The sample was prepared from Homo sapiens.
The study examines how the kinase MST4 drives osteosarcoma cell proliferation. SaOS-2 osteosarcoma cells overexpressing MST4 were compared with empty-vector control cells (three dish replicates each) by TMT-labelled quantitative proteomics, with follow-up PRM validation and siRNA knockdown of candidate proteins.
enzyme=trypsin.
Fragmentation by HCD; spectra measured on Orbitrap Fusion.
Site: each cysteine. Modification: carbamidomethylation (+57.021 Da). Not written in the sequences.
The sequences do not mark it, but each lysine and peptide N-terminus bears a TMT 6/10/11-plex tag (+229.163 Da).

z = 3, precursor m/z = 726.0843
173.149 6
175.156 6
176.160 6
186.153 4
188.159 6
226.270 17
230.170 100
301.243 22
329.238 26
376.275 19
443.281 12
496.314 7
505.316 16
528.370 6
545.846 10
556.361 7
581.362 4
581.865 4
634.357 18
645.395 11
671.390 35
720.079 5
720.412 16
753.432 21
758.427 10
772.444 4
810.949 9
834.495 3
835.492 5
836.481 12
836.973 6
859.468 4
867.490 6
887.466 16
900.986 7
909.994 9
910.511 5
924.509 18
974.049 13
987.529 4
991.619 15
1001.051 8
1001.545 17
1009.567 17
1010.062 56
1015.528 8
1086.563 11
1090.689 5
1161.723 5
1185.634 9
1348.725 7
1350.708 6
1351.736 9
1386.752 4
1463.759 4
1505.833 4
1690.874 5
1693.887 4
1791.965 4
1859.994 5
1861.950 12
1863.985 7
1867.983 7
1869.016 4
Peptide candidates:
- VNLDSEQAVKEEK (0.99)
Precursor error: -2.1 ppm
Share of listed intensity explained: 64%
Backbone bonds with an ion: 12 of 12
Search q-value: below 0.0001
Order not fixed by the main ion series: none
Matched peaks:
y1	376.28
y2	505.32
y3	634.36
y4	991.62
y4++	496.31
y5	1090.69
y5++	545.85
y6	1161.72
y6++	581.36
y7++	645.40
y9	1505.83
y9++	753.43
y10++	810.95
y11++	867.49
y12++	924.51
b1	329.24
b2	443.28
b3	556.36
b4	671.39
b5	758.43
b6	887.47
b7	1015.53
b8	1086.56
b9	1185.63
b11++	836.48
b12++	900.99
a1	301.24
a3	528.37
a6	859.47
a7	987.53
precursor-H2O+++	720.08
precursor-NH3+++	720.41
cleaved tag	230.17
y6++ isotope	581.87